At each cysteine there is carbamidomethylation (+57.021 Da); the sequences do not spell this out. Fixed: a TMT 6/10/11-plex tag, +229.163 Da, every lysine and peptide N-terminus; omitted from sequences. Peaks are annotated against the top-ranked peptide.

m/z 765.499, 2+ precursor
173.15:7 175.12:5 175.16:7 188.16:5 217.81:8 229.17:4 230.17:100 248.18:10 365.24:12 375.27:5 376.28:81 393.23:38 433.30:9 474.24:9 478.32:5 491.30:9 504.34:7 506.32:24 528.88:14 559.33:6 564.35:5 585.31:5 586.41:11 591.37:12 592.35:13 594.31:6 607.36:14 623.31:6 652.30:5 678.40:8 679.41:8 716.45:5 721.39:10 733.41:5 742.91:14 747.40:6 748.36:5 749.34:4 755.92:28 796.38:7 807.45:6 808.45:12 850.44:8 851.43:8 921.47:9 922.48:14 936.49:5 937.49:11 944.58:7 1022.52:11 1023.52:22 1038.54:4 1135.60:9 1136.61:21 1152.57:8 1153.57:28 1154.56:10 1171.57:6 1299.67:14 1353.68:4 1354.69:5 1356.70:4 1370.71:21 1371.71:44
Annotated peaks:
- 376.28: y1 +K
- 586.41: y3 +PL
- 528.88: y5++ +IK
- 474.24: b2 +ED
- 944.58: b4 +IK
- 559.33: a3
- 230.17: tag ion
Rank 1: EDIKPLK
P(correct): 65%
Could also be: -

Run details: The sample was taken from Rattus norvegicus. Sample details: material: adenohypophysis; multiplexed conditions: negative control and GnRH (gonadorelin) treated. Proteins were subjected to digestion with trypsin. Instrument: Q Exactive HF (fragmentation by HCD).